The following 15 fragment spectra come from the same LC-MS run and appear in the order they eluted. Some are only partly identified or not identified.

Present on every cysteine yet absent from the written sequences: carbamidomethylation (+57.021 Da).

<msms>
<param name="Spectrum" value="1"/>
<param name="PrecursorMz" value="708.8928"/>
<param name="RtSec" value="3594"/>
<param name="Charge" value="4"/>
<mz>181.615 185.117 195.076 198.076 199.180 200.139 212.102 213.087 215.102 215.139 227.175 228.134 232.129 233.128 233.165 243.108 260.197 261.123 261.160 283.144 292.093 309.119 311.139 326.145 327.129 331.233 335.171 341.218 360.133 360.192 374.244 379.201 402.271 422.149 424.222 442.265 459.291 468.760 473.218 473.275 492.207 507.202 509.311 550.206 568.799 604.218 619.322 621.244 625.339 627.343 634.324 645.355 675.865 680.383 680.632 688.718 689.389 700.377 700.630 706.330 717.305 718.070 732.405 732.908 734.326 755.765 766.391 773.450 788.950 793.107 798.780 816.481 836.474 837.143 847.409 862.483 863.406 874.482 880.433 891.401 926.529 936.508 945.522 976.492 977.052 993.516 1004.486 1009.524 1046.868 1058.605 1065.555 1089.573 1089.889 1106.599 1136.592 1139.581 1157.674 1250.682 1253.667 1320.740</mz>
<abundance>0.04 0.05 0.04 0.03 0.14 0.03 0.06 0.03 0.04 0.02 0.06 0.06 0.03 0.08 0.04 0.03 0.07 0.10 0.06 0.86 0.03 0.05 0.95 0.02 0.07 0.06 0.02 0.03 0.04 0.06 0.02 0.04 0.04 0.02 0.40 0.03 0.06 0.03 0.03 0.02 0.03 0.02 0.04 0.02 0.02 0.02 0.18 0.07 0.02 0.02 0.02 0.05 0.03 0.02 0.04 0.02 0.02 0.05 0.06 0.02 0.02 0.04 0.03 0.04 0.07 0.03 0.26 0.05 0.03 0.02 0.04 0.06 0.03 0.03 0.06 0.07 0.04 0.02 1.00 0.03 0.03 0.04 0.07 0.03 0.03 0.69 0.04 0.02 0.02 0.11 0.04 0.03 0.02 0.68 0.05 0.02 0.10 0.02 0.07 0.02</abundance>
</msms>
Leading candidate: NPNLELAQTKFLLTLAEYKQDAALK
Probability: 90%
Assigned peaks:
  195.076 b2-NH3
  212.102 b2
  260.197 y2
  309.119 b3-NH3
  326.145 b3
  331.233 y3
  402.271 y4
  468.760 y8^2
  568.799 y10^2
  625.339 y11^2
  627.343 y6-H2O
  645.355 y6
  675.865 y12^2
  680.383 y24^4
  680.632 y24^4 13C
  718.070 y19^3
  732.405 y13^2
  732.908 b13-H2O^2
  755.765 y20^3
  773.450 y7
  788.950 y14^2
  798.780 y21^3
  836.474 y22^3
  862.483 y15^2
  874.482 y23^3
  926.529 y16^2
  936.508 y8
  977.052 y17^2
  1065.555 y9
  1136.592 y10
Apparently also in the isolation window: YFLINFCQAIK, charge 2, m/z 708.87; its peaks: b2 311.139, b3 424.222, y4 459.291, y5 619.322, y6 766.391, y7 880.433, y8 993.516, y9 1106.599, y10 1253.667

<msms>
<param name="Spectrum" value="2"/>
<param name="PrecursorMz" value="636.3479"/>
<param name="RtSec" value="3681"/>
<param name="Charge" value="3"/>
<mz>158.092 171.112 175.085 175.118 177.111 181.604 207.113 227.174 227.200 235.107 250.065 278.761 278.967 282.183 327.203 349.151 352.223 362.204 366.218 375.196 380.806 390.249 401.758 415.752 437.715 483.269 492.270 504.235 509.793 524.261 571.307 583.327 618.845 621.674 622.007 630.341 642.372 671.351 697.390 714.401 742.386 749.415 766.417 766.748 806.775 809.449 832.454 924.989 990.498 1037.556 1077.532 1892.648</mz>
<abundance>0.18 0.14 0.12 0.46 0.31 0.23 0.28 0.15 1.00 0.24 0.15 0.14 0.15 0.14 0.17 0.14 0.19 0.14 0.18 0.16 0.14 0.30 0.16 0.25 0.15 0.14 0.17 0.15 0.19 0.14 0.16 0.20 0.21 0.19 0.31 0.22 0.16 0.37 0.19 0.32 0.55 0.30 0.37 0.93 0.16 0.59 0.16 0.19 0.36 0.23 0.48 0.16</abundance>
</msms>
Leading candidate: RRTVAFVSTFATFFTR
Probability: 90%
Assigned peaks:
  158.092 y1-NH3
  175.118 y1
  366.218 b6^2
  415.752 b7^2
  509.793 b9^2
  583.327 b10^2
  618.845 b11^2
  630.341 precursor-H2O^3
  671.351 y5
  714.401 b6-NH3
  742.386 y6
  990.498 y8
  1077.532 y9

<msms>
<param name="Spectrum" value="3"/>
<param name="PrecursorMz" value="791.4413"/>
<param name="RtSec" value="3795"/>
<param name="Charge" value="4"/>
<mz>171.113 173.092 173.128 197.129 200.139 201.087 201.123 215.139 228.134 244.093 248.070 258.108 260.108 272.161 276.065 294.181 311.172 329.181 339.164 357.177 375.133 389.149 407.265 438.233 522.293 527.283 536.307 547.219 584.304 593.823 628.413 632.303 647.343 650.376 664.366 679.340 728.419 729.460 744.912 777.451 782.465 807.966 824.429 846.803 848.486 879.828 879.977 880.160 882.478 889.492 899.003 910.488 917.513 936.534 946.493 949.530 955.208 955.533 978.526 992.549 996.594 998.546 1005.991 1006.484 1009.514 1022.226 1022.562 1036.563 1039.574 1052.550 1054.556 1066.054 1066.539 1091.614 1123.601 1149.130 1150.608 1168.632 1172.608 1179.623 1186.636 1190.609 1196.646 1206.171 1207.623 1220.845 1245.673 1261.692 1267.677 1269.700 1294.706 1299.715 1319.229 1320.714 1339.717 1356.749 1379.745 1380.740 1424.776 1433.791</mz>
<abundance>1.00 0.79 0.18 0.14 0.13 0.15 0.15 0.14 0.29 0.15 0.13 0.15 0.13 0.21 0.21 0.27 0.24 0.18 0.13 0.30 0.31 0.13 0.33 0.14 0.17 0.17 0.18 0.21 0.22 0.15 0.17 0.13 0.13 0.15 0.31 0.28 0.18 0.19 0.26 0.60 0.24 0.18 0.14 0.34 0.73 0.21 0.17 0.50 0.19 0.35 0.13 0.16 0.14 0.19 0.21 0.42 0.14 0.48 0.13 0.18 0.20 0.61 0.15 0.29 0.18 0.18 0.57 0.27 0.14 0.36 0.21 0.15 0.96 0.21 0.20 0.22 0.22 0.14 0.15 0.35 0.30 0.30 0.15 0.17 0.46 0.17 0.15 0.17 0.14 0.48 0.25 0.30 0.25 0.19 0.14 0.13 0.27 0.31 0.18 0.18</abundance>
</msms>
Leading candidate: VAEGGLVQLDYRIKQLSLLGETEKDFLK
Probability: 90%
Assigned peaks:
  171.113 b2
  272.161 a3
  329.181 a4
  339.164 b4-H2O
  357.177 b4
  407.265 y3
  522.293 y4
  527.283 b6
  650.376 y5
  955.208 y25^3
  992.549 b18^2
  1009.514 y8
  1066.539 y9
  1179.623 y10
  1196.646 y20-NH3^2
  1379.745 y12
  1380.740 y12 13C
Apparently also in the isolation window: TAVCDIPPRGLKMSATFIGNSTAIQELFK, charge 4, m/z 792.17; its peaks: b2 173.092, y2 294.181, y4 536.307, b5 547.219, y5 664.366, y6 777.451, y7 848.486, y8 949.530, y9 1036.563, y10 1150.608, y11 1207.623, y12 1320.714

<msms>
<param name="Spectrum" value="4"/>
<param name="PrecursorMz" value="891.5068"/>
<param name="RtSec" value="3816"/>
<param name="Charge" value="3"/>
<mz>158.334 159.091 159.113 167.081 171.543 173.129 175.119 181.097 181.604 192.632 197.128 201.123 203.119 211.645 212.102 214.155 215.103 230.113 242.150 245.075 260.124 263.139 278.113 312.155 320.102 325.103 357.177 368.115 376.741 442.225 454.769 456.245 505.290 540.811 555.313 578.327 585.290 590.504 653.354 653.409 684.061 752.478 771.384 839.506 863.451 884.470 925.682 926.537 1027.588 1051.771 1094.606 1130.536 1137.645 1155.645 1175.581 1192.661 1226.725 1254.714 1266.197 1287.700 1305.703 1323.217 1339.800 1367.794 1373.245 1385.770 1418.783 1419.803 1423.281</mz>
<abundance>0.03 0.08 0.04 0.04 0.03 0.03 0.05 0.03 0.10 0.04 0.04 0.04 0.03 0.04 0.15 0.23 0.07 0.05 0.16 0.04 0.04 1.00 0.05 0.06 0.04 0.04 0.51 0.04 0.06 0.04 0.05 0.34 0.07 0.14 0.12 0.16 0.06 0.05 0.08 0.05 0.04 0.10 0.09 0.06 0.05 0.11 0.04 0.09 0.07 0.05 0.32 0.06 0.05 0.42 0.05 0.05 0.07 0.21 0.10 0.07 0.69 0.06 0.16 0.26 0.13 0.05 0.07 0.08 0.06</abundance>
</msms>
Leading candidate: RGVIINVSSTAGVIPNPLLSVYSSTK
Probability: 90%
Assigned peaks:
  159.091 y3-H2O^2
  173.129 LS-CO internal
  201.123 LS internal
  212.102 PN internal
  230.113 TAG internal
  260.124 STA internal
  263.139 VY internal
  376.741 b7^2
  454.769 b9-H2O^2
  505.290 b10-H2O^2
  540.811 b11-H2O^2
  578.327 b12^2
  585.290 y5
  653.354 y12^2
  653.409 b6
  752.478 b7
  771.384 y7
  839.506 b8
  884.470 y8
  926.537 b9
  1027.588 b10
  1094.606 y10
  1155.645 b12
  1226.725 a13
  1254.714 b13
  1287.700 y12-H2O
  1305.703 y12
  1339.800 a14
  1367.794 b14
  1418.783 y13

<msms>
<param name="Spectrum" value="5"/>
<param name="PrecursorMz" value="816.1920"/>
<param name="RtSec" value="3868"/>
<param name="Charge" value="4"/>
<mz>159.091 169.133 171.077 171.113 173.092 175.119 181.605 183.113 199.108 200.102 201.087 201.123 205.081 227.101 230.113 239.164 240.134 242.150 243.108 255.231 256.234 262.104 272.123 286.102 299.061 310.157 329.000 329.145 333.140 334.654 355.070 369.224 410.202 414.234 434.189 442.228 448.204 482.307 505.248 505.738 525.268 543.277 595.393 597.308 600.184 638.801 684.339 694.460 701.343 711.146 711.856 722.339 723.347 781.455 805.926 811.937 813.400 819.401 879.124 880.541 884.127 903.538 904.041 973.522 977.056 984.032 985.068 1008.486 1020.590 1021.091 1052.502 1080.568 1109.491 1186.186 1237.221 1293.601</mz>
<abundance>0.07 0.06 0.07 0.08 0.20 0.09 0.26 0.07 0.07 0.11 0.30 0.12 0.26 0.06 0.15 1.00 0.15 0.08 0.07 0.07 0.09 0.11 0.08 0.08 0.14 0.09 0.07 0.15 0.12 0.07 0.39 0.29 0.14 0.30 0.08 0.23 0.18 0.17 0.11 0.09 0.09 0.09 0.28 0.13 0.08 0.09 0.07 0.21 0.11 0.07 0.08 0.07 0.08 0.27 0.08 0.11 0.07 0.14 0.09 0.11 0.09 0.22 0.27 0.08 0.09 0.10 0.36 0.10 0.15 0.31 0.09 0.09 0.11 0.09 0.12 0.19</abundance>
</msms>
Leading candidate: EKEATACTFALAYGSAVKQINKWVLLPPR
Probability: 90%
Assigned peaks:
  159.091 imm W
  175.119 y1
  240.134 b2-H2O
  369.224 y3
  482.307 y4
  595.393 y5
  638.801 b12-NH3^2
  694.460 y6
  811.937 precursor-NH3^4
  880.541 y7
  903.538 y16^2
  904.041 y16^2 13C
  985.068 y17^2
  1020.590 y18^2
  1021.091 y18^2 13C
  1109.491 b10
  1186.186 y21^2
  1293.601 b12

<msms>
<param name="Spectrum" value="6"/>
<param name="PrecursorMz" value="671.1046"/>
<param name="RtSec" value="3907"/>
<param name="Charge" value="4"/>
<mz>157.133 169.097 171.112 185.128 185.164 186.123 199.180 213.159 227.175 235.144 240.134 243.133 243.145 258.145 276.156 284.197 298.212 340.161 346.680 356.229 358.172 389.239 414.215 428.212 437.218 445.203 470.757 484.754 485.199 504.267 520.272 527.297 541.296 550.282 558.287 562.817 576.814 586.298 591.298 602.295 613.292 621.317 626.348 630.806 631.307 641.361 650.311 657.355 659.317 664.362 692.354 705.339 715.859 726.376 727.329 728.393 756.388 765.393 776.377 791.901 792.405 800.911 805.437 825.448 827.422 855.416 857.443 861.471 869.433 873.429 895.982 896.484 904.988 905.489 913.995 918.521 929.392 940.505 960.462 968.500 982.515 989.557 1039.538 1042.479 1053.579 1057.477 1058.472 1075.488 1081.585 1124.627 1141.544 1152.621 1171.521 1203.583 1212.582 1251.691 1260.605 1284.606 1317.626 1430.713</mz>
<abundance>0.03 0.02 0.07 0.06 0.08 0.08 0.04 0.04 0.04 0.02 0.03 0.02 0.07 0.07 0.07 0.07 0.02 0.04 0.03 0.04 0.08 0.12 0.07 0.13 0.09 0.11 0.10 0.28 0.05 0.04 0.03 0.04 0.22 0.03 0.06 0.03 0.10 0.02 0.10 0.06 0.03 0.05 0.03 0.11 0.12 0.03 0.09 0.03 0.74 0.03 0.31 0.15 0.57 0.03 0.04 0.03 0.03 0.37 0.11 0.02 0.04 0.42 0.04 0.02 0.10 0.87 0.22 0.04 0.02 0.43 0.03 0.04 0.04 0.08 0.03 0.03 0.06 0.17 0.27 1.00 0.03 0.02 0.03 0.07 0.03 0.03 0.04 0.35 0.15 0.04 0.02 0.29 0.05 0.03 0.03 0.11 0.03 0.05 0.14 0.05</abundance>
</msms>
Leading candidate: MRYVAAYLLAVLGGKDSPANSDLEK
Probability: 99%
Assigned peaks:
  157.133 LA-CO internal
  169.097 PA internal
  171.112 VA internal
  185.128 LA internal
  185.164 VL-CO internal
  186.123 GK internal
  199.180 LL-CO internal
  213.159 VL internal
  227.175 LL internal
  243.133 LE internal
  243.145 GGK internal
  258.145 y2-H2O
  276.156 y2
  284.197 LAV internal
  298.212 LLA internal
  346.680 b6^2
  356.229 LGGK internal
  358.172 GGKD internal
  389.239 y3
  428.212 b7^2
  437.218 y8^2
  484.754 b8^2
  485.199 PANSD internal
  504.267 y4
  541.296 b9^2
  550.282 b4
  576.814 b10^2
  591.298 y5
  602.295 y11^2
  621.317 b5
  626.348 b11^2
  630.806 y12^2
  631.307 y12^2 13C
  650.311 y13-H2O^2
  659.317 y13^2
  664.362 a6
  692.354 b6
  705.339 y6
  715.859 y14^2
  756.388 y15-H2O^2
  765.393 y15^2
  776.377 y7
  791.901 y16-H2O^2
  792.405 y16-NH3^2
  800.911 y16^2
  827.422 a7
  855.416 b7
  861.471 b16^2
  873.429 y8
  895.982 b17-H2O^2
  896.484 b17-H2O^2 13C
  904.988 b17^2
  905.489 y18-NH3^2
  913.995 y18^2
  940.505 a8
  960.462 y9
  968.500 b8
  1057.477 y10-H2O
  1058.472 y10-H2O 13C
  1075.488 y10
  1081.585 b9
  1124.627 a10
  1152.621 b10
  1203.583 y11
  1251.691 b11
  1260.605 y12
  1317.626 y13
  1430.713 y14

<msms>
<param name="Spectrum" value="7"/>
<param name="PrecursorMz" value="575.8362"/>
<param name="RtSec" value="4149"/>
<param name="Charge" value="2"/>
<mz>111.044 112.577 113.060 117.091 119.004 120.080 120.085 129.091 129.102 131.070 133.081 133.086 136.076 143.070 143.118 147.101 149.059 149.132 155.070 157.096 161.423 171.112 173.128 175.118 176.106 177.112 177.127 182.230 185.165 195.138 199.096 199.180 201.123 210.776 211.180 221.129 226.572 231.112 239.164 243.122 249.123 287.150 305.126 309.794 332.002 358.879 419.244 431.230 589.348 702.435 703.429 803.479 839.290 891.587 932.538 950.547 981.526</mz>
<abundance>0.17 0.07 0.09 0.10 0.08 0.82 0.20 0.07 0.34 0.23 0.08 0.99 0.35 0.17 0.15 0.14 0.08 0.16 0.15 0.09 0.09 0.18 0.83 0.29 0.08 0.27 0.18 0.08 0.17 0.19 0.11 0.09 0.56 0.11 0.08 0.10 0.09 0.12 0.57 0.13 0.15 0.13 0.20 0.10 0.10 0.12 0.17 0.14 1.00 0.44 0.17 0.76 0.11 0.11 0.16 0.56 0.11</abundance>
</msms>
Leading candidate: SLFTIGILMR
Probability: 99%
Assigned peaks:
  120.080 imm F
  143.118 IG-CO internal
  171.112 IG internal
  173.128 a2
  175.118 y1
  201.123 b2
  221.129 FT-CO internal
  231.112 FT-H2O internal
  249.123 FT internal
  419.244 y3
  431.230 b4-H2O
  589.348 y5
  702.435 y6
  803.479 y7
  932.538 y8-H2O
  950.547 y8

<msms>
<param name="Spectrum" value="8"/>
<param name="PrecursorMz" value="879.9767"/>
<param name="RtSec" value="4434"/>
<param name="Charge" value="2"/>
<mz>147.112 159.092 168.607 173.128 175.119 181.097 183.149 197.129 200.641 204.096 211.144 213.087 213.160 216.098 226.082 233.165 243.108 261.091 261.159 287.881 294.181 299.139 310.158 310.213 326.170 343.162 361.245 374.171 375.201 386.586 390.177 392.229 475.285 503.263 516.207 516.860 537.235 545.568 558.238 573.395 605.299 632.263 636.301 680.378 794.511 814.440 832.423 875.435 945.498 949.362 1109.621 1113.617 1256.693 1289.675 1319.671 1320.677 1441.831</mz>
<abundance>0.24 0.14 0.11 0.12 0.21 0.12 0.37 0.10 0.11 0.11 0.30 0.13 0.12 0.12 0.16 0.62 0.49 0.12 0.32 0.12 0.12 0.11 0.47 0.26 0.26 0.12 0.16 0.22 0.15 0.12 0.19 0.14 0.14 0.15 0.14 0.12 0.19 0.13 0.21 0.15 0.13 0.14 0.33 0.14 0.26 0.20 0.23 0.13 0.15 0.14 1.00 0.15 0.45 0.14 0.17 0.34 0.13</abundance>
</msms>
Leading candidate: FINQFPFEYVITIK
Probability: 99%
Assigned peaks:
  147.112 y1
  233.165 a2
  261.159 b2
  361.245 y3
  374.171 PFE internal
  375.201 b3
  390.177 NQF internal
  503.263 b4
  537.235 PFEY internal
  573.395 y5
  636.301 PFEYV internal
  1109.621 y9
  1256.693 y10

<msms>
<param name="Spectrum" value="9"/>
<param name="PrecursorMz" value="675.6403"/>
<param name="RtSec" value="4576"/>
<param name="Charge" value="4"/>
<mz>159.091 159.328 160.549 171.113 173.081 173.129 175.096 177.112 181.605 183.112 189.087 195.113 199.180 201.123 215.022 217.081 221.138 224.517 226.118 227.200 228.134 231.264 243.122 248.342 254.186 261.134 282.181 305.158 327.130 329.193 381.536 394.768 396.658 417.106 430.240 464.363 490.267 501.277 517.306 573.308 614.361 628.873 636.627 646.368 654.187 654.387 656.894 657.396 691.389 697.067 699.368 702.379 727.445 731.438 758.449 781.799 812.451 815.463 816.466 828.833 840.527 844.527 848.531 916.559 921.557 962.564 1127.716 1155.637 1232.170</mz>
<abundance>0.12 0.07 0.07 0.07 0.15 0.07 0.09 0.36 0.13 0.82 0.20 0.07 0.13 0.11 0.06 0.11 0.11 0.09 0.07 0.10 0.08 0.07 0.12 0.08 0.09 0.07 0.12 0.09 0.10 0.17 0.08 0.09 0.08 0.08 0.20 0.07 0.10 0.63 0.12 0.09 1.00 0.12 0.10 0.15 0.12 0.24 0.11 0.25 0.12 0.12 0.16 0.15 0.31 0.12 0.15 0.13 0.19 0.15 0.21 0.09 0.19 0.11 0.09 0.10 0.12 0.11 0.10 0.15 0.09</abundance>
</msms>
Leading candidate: DTPDNLVIHGNLAVLGLLLLKQQSK
Probability: 90%
Assigned peaks:
  181.605 y3^2
  189.087 a2
  217.081 b2
  282.181 y7^3
  490.267 y4
  731.438 y6
  844.527 y7
  916.559 y17^2
  1127.716 y10

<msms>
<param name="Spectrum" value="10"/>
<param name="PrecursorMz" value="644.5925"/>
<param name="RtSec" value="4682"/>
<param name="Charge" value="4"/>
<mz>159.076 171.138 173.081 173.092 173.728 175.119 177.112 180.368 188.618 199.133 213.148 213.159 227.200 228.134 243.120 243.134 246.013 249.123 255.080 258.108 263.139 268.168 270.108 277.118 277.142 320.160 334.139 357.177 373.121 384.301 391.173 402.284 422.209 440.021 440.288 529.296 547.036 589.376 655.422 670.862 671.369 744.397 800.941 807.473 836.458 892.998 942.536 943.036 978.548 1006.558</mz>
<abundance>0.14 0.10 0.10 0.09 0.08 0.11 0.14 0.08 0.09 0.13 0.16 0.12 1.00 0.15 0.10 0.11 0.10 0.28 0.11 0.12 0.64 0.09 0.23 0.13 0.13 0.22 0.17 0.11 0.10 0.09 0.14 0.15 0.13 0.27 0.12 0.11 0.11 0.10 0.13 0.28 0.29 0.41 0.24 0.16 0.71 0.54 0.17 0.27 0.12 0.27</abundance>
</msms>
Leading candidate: GTEFEGAVIALFHLMATRNDKVR
Probability: 90%
Assigned peaks:
  159.076 b2
  175.119 y1
  228.134 GAV internal
  258.108 EGA internal
  270.108 b3-H2O
  334.139 FEG internal
  357.177 EGAV internal
  402.284 y3
  670.862 y11^2
  671.369 y18^3
  744.397 y12^2
  800.941 y13^2
  836.458 y14^2
  892.998 y15^2
  942.536 y16^2
  943.036 y16^2 13C
  1006.558 y18^2

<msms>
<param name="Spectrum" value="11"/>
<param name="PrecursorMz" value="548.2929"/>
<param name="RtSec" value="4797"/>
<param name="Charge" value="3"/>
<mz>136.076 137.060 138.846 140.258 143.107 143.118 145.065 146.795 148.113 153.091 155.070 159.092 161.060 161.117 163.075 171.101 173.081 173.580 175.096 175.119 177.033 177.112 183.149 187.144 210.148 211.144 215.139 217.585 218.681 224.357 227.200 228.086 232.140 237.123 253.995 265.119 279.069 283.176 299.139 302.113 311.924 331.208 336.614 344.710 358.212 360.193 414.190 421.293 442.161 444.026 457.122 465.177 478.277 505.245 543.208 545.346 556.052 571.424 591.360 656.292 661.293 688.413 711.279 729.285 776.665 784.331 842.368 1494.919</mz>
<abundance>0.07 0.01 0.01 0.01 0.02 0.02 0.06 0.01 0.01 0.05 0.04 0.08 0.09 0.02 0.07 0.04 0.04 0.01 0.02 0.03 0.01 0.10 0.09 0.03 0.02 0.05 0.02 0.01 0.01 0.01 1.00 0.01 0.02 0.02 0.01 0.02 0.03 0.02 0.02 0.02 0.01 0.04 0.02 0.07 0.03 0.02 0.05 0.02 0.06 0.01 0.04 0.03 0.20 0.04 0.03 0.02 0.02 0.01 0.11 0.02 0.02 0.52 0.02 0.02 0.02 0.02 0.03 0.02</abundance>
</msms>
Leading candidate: ITYYDWLPLFVGR
Probability: 99%
Assigned peaks:
  136.076 imm Y
  159.092 imm W
  175.119 y1
  187.144 a2
  215.139 b2
  232.140 y2
  331.208 y3
  344.710 y6^2
  358.212 PLF internal
  360.193 b3-H2O
  442.161 YYD internal
  465.177 YDW internal
  478.277 y4
  543.208 TYYD internal
  591.360 y5
  656.292 b5
  688.413 y6
  842.368 b6

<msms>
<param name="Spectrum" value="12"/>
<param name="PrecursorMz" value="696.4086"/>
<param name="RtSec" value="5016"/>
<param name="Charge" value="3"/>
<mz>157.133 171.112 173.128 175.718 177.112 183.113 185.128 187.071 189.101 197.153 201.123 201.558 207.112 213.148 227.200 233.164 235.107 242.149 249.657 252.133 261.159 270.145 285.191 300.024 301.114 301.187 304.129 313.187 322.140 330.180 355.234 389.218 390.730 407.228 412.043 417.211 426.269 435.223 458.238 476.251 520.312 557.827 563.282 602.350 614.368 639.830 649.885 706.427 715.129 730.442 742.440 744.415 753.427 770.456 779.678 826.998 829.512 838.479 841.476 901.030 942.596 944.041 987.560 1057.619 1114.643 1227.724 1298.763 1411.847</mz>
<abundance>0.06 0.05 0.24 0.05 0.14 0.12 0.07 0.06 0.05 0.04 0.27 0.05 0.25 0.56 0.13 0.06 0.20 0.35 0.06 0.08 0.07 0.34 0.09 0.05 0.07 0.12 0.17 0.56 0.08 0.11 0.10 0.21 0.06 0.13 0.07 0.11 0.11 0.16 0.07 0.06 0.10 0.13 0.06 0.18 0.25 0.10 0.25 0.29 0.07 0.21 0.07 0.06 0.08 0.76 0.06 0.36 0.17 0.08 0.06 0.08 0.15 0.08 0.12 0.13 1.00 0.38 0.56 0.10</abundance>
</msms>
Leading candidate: LSSFIGAIAIGDLVKSTLGPK
Probability: 99%
Assigned peaks:
  157.133 AI-CO internal
  171.112 IG internal
  173.128 a2
  183.113 b2-H2O
  185.128 AI internal
  201.123 b2
  207.112 SF-CO internal
  233.164 FI-CO internal
  235.107 SF internal
  242.149 IGA internal
  261.159 FI internal
  270.145 b3-H2O
  301.187 y3
  304.129 SSF-H2O internal
  313.187 GAIA internal
  322.140 SSF internal
  355.234 IGAI internal
  389.218 FIGA internal
  407.228 a4
  417.211 b4-H2O
  435.223 b4
  520.312 y10-H2O^2
  557.827 y11^2
  602.350 y6
  614.368 y12^2
  649.885 y13^2
  706.427 y14^2
  730.442 y7
  770.456 y16^2
  826.998 y17^2
  829.512 y8
  942.596 y9
  944.041 y19^2
  987.560 y20^2
  1057.619 y10
  1114.643 y11
  1227.724 y12
  1298.763 y13
  1411.847 y14

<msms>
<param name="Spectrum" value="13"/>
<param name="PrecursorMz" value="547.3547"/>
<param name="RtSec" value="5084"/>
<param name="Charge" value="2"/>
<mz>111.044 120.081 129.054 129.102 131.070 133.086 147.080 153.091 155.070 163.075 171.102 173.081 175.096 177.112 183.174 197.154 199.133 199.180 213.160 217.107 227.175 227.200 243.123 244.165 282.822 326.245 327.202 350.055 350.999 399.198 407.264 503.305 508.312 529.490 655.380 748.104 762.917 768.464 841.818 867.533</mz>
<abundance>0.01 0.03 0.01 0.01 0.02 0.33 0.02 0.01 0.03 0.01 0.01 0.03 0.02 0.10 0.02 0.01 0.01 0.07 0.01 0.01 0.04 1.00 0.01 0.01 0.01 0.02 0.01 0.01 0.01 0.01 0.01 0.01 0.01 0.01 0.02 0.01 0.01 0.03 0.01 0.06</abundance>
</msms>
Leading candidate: LLVLFTFLK
Probability: 90%
Assigned peaks:
  120.081 imm F
  129.102 y1-H2O
  199.180 a2
  227.175 b2
  326.245 b3
  407.264 y3
  508.312 y4
  655.380 y5
  768.464 y6
  867.533 y7

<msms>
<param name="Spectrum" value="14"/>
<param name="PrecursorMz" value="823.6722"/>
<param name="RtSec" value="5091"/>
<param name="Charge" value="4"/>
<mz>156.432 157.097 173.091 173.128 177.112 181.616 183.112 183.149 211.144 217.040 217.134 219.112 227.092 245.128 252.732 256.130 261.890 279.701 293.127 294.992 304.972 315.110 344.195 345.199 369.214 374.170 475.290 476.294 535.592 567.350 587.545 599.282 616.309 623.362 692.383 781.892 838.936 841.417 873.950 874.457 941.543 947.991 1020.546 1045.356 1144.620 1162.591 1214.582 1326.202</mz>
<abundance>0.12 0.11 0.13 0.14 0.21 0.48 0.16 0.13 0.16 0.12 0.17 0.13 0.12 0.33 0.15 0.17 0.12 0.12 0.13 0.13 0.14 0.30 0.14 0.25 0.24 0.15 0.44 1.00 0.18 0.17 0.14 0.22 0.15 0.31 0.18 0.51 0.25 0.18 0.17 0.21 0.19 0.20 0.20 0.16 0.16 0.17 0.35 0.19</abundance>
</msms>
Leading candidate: AYGNPLPQPFEIAFALGDYSAQHAVVSITSK
Probability: 60%
Assigned peaks:
  599.282 b6-NH3
  616.309 b6
  781.892 y15^2
  841.417 b8
  873.950 y17^2
  874.457 y17^2 13C
  941.543 y9
  1214.582 b11

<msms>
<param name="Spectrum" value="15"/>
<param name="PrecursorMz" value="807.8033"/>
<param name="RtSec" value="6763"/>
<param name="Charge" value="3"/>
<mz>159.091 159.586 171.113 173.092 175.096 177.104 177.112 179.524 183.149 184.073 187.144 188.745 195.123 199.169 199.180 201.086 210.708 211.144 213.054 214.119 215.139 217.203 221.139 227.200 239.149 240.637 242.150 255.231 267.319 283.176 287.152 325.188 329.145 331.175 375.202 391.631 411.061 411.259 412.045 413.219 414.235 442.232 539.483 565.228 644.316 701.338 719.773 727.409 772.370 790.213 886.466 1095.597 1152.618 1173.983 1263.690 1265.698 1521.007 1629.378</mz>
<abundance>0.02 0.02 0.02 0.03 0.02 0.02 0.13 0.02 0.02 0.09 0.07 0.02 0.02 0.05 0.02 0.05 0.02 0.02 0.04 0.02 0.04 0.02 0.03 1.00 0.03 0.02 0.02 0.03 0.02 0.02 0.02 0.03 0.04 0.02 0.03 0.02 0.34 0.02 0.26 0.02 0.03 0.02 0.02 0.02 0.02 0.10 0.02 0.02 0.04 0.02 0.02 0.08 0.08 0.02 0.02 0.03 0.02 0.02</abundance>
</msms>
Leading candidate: TITILAPFVSILGPLIAGPWADR
Probability: 90%
Assigned peaks:
  159.091 imm W
  187.144 a2
  215.139 b2
  411.259 b4-H2O
  644.316 y5
  701.338 y6
  772.370 y7
  1095.597 y10
  1152.618 y11
  1265.698 y12

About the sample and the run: The sample was obtained from Drosophila melanogaster. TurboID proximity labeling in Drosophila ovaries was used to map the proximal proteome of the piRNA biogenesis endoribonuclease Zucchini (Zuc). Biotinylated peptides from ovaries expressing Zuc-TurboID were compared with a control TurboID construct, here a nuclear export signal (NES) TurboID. Experimental condition: material: ovary; extract: streptavidin-enriched biotinylated peptides. The protease here was trypsin. Peptides were fragmented with HCD and the spectra were recorded on Orbitrap Eclipse.